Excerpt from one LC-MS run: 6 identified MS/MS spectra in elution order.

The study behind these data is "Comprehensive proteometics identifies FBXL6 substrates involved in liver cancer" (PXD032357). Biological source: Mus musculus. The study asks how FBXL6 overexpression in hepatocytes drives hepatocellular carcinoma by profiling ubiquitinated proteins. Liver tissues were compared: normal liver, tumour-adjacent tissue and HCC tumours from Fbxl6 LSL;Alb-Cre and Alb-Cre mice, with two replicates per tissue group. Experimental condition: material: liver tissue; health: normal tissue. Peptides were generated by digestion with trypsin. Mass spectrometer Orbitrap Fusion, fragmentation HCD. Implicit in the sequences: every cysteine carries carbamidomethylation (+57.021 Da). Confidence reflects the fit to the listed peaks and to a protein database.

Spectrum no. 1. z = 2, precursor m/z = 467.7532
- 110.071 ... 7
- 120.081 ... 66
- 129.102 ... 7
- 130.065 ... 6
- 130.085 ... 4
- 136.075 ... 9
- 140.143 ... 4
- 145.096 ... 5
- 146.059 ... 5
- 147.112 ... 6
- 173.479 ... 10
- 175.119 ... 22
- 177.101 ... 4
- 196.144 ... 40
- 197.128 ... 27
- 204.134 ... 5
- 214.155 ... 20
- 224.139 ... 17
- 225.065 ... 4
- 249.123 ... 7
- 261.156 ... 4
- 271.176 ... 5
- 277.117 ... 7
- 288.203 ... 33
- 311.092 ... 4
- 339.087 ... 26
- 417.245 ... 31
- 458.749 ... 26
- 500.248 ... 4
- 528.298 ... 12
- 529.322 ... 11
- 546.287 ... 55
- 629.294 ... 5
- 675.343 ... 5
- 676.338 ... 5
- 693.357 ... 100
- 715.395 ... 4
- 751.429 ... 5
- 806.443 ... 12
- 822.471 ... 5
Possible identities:
1. QLFEELR, almost certain
Mods: none; Bonds covered: 6 of 6
Explained peaks:
- 110.071 ... 7 (?)
- 120.081 ... 66 (immonium F)
- 129.102 ... 7 (?)
- 130.065 ... 6 (?)
- 130.085 ... 4 (?)
- 136.075 ... 9 (?)
- 140.143 ... 4 (?)
- 145.096 ... 5 (?)
- 146.059 ... 5 (?)
- 147.112 ... 6 (?)
- 173.479 ... 10 (?)
- 175.119 ... 22 (y1)
- 177.101 ... 4 (?)
- 196.144 ... 40 (?)
- 197.128 ... 27 (?)
- 204.134 ... 5 (?)
- 214.155 ... 20 (a2)
- 224.139 ... 17 (b2-H2O)
- 225.065 ... 4 (?)
- 249.123 ... 7 (int(FE-CO))
- 261.156 ... 4 (?)
- 271.176 ... 5 (y2-NH3)
- 277.117 ... 7 (int(FE))
- 288.203 ... 33 (y2)
- 311.092 ... 4 (?)
- 339.087 ... 26 (?)
- 417.245 ... 31 (y3)
- 458.749 ... 26 (parent-H2O++)
- 500.248 ... 4 (b4-H2O)
- 528.298 ... 12 (?)
- 529.322 ... 11 (?)
- 546.287 ... 55 (y4)
- 629.294 ... 5 (b5-H2O)
- 675.343 ... 5 (y5-H2O)
- 676.338 ... 5 (?)
- 693.357 ... 100 (y5)
- 715.395 ... 4 (?)
- 751.429 ... 5 (?)
- 806.443 ... 12 (y6)
- 822.471 ... 5 (?)

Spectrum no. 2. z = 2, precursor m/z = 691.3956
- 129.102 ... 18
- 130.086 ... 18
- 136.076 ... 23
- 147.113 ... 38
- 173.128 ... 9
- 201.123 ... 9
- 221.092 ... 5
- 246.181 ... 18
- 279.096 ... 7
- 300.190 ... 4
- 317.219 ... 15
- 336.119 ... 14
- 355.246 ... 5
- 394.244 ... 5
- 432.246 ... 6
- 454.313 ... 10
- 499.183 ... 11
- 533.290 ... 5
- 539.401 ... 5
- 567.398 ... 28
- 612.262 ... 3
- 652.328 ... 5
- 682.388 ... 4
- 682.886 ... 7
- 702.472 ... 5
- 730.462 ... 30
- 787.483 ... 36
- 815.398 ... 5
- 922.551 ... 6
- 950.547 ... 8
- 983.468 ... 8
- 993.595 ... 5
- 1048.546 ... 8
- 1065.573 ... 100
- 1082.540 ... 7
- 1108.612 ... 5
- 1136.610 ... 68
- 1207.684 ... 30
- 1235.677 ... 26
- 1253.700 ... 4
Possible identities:
1. RVVVLYGYDAVK, almost certain
Mods: none; Bonds covered: 9 of 11
Explained peaks:
- 129.102 ... 18 (y1-H2O)
- 130.086 ... 18 (y1-NH3)
- 136.076 ... 23 (immonium Y)
- 147.113 ... 38 (y1)
- 173.128 ... 9 (?)
- 201.123 ... 9 (?)
- 221.092 ... 5 (int(YG))
- 246.181 ... 18 (y2)
- 279.096 ... 7 (int(YD))
- 300.190 ... 4 (y3-NH3)
- 317.219 ... 15 (y3)
- 336.119 ... 14 (int(GYD))
- 355.246 ... 5 (b3)
- 394.244 ... 5 (b7++)
- 432.246 ... 6 (y4)
- 454.313 ... 10 (b4)
- 499.183 ... 11 (int(YGYD))
- 533.290 ... 5 (b9++)
- 539.401 ... 5 (a5)
- 567.398 ... 28 (b5)
- 612.262 ... 3 (?)
- 652.328 ... 5 (y6)
- 682.388 ... 4 (parent-H2O++)
- 682.886 ... 7 (parent-NH3++)
- 702.472 ... 5 (?)
- 730.462 ... 30 (b6)
- 787.483 ... 36 (b7)
- 815.398 ... 5 (y7)
- 922.551 ... 6 (a8)
- 950.547 ... 8 (b8)
- 983.468 ... 8 (?)
- 993.595 ... 5 (?)
- 1048.546 ... 8 (b9-NH3)
- 1065.573 ... 100 (b9)
- 1082.540 ... 7 (?)
- 1108.612 ... 5 (y10-H2O)
- 1136.610 ... 68 (b10)
- 1207.684 ... 30 (a11)
- 1235.677 ... 26 (b11)
- 1253.700 ... 4 (?)

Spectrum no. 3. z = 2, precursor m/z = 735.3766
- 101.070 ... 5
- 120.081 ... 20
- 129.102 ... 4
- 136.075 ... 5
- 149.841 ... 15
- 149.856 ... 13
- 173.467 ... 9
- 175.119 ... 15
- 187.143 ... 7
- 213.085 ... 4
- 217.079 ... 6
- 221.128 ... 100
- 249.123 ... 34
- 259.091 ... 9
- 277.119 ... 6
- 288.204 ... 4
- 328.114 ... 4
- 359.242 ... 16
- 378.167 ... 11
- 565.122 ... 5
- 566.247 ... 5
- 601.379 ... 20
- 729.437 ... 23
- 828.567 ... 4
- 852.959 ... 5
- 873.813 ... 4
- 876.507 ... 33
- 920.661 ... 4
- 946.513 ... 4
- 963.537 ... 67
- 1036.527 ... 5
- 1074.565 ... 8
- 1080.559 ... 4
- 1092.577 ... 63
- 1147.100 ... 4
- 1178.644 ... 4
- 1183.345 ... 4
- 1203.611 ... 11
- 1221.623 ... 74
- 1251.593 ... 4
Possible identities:
1. TFEESFQK[+114.0429]ALR, highly likely
Mods: a diglycine remnant of ubiquitin on K8; Bonds covered: 9 of 10; Species: Mus musculus
Explained peaks:
- 101.070 ... 5 (immonium Q)
- 120.081 ... 20 (immonium F)
- 129.102 ... 4 (?)
- 136.075 ... 5 (?)
- 149.841 ... 15 (?)
- 149.856 ... 13 (?)
- 173.467 ... 9 (?)
- 175.119 ... 15 (y1)
- 187.143 ... 7 (?)
- 213.085 ... 4 (?)
- 217.079 ... 6 (?)
- 221.128 ... 100 (a2)
- 249.123 ... 34 (b2)
- 259.091 ... 9 (int(EE))
- 277.119 ... 6 (int(FE))
- 288.204 ... 4 (y2)
- 328.114 ... 4 (?)
- 359.242 ... 16 (y3)
- 378.167 ... 11 (b3)
- 565.122 ... 5 (?)
- 566.247 ... 5 (?)
- 601.379 ... 20 (y4)
- 729.437 ... 23 (y5)
- 828.567 ... 4 (?)
- 852.959 ... 5 (?)
- 873.813 ... 4 (?)
- 876.507 ... 33 (y6)
- 920.661 ... 4 (?)
- 946.513 ... 4 (y7-NH3)
- 963.537 ... 67 (y7)
- 1036.527 ... 5 (?)
- 1074.565 ... 8 (y8-H2O)
- 1080.559 ... 4 (?)
- 1092.577 ... 63 (y8)
- 1147.100 ... 4 (?)
- 1178.644 ... 4 (?)
- 1183.345 ... 4 (?)
- 1203.611 ... 11 (y9-H2O)
- 1221.623 ... 74 (y9)
- 1251.593 ... 4 (?)

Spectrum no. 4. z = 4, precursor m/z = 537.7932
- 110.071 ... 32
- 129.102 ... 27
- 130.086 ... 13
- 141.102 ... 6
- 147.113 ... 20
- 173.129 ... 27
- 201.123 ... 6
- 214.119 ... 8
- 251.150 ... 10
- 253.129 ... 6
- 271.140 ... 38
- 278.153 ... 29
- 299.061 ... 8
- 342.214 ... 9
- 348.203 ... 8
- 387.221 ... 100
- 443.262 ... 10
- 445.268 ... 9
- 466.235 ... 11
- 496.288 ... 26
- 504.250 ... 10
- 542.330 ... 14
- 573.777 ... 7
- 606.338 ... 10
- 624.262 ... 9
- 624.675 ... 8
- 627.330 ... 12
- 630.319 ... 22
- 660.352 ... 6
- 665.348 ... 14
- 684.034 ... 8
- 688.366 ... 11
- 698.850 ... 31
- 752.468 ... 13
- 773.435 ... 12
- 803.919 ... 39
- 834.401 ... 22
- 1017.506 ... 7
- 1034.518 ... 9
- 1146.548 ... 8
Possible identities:
1. VK[+114.0429]TVPLHLEEDIRPEMK, almost certain
Mods: a diglycine remnant of ubiquitin on K2; Bonds covered: 12 of 16; Species: Mus musculus
Explained peaks:
- 110.071 ... 32 (immonium H)
- 129.102 ... 27 (y1-H2O)
- 130.086 ... 13 (y1-NH3)
- 141.102 ... 6 (?)
- 147.113 ... 20 (y1)
- 173.129 ... 27 (int(TV-CO))
- 201.123 ... 6 (int(TV))
- 214.119 ... 8 (?)
- 251.150 ... 10 (int(LH))
- 253.129 ... 6 (?)
- 271.140 ... 38 (?)
- 278.153 ... 29 (y2)
- 299.061 ... 8 (?)
- 342.214 ... 9 (b2)
- 348.203 ... 8 (int(PLH))
- 387.221 ... 100 (y6++)
- 443.262 ... 10 (b3)
- 445.268 ... 9 (b7++)
- 466.235 ... 11 (y11+++)
- 496.288 ... 26 (int(IRPE))
- 504.250 ... 10 (y4)
- 542.330 ... 14 (b4)
- 573.777 ... 7 (y9++)
- 606.338 ... 10 (?)
- 624.262 ... 9 (?)
- 624.675 ... 8 (?)
- 627.330 ... 12 (?)
- 630.319 ... 22 (y10++)
- 660.352 ... 6 (y5)
- 665.348 ... 14 (?)
- 684.034 ... 8 (?)
- 688.366 ... 11 (b11++)
- 698.850 ... 31 (y11++)
- 752.468 ... 13 (b6)
- 773.435 ... 12 (y6)
- 803.919 ... 39 (y13++)
- 834.401 ... 22 (?)
- 1017.506 ... 7 (y8)
- 1034.518 ... 9 (?)
- 1146.548 ... 8 (y9)

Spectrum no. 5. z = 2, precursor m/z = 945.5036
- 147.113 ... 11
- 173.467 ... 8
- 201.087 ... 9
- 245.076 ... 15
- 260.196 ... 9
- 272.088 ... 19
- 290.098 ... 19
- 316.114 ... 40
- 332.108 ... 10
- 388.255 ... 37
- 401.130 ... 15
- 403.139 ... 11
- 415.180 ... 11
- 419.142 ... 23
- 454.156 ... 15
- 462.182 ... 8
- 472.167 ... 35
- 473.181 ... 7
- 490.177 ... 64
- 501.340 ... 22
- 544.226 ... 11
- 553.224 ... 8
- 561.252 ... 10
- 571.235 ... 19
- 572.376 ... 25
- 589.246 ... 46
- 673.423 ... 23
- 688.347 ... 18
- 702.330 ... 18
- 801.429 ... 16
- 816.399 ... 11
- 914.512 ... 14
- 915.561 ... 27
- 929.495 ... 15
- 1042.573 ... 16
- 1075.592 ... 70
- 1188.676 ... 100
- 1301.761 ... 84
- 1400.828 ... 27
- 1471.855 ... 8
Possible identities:
1. SSDEAVILCK[+114.0429]TAIGALK, almost certain
Mods: a diglycine remnant of ubiquitin on K10; Bonds covered: 13 of 16; Species: Mus musculus
Explained peaks:
- 147.113 ... 11 (y1)
- 173.467 ... 8 (?)
- 201.087 ... 9 (int(EA))
- 245.076 ... 15 (int(DE))
- 260.196 ... 9 (y2)
- 272.088 ... 19 (b3-H2O)
- 290.098 ... 19 (b3)
- 316.114 ... 40 (int(DEA))
- 332.108 ... 10 (int(SDE))
- 388.255 ... 37 (y4)
- 401.130 ... 15 (b4-H2O)
- 403.139 ... 11 (?)
- 415.180 ... 11 (int(DEAV))
- 419.142 ... 23 (b4)
- 454.156 ... 15 (?)
- 462.182 ... 8 (a5)
- 472.167 ... 35 (b5-H2O)
- 473.181 ... 7 (?)
- 490.177 ... 64 (b5)
- 501.340 ... 22 (y5)
- 544.226 ... 11 (?)
- 553.224 ... 8 (?)
- 561.252 ... 10 (a6)
- 571.235 ... 19 (b6-H2O)
- 572.376 ... 25 (y6)
- 589.246 ... 46 (b6)
- 673.423 ... 23 (y7)
- 688.347 ... 18 (?)
- 702.330 ... 18 (b7)
- 801.429 ... 16 (?)
- 816.399 ... 11 (?)
- 914.512 ... 14 (?)
- 915.561 ... 27 (y8)
- 929.495 ... 15 (?)
- 1042.573 ... 16 (?)
- 1075.592 ... 70 (y9)
- 1188.676 ... 100 (y10)
- 1301.761 ... 84 (y11)
- 1400.828 ... 27 (y12)
- 1471.855 ... 8 (y13)

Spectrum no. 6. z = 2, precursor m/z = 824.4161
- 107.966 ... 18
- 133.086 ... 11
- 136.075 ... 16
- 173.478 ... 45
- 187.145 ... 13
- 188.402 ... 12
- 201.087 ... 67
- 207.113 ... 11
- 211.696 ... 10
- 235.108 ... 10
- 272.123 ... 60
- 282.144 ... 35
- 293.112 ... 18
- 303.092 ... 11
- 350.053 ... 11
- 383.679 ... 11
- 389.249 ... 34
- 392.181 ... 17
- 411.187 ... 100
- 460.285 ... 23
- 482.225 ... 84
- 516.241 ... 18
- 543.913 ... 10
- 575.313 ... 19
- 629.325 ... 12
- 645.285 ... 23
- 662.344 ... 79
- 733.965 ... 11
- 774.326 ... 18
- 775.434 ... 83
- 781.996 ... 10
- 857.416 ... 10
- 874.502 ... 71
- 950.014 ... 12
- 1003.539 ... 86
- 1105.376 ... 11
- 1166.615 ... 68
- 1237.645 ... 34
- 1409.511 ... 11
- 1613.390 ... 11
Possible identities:
1. [-17.0265]-QVAEAYEVLSDAK[+114.0429]K, highly likely
Mods: cyclisation to pyroglutamate on the N-terminus and a diglycine remnant of ubiquitin on K13; Bonds covered: 10 of 13; Species: Mus musculus
Explained peaks:
- 107.966 ... 18 (?)
- 133.086 ... 11 (?)
- 136.075 ... 16 (immonium Y)
- 173.478 ... 45 (?)
- 187.145 ... 13 (?)
- 188.402 ... 12 (?)
- 201.087 ... 67 (int(AE))
- 207.113 ... 11 (int(AY-CO))
- 211.696 ... 10 (?)
- 235.108 ... 10 (int(AY))
- 272.123 ... 60 (int(AEA))
- 282.144 ... 35 (b3)
- 293.112 ... 18 (int(YE))
- 303.092 ... 11 (?)
- 350.053 ... 11 (?)
- 383.679 ... 11 (?)
- 389.249 ... 34 (y2)
- 392.181 ... 17 (int(YEV))
- 411.187 ... 100 (b4)
- 460.285 ... 23 (y3)
- 482.225 ... 84 (b5)
- 516.241 ... 18 (int(SDAK[+114.0429]))
- 543.913 ... 10 (?)
- 575.313 ... 19 (y4)
- 629.325 ... 12 (?)
- 645.285 ... 23 (b6)
- 662.344 ... 79 (y5)
- 733.965 ... 11 (?)
- 774.326 ... 18 (b7)
- 775.434 ... 83 (y6)
- 781.996 ... 10 (?)
- 857.416 ... 10 (?)
- 874.502 ... 71 (y7)
- 950.014 ... 12 (?)
- 1003.539 ... 86 (y8)
- 1105.376 ... 11 (?)
- 1166.615 ... 68 (y9)
- 1237.645 ... 34 (y10)
- 1409.511 ... 11 (?)
- 1613.390 ... 11 (?)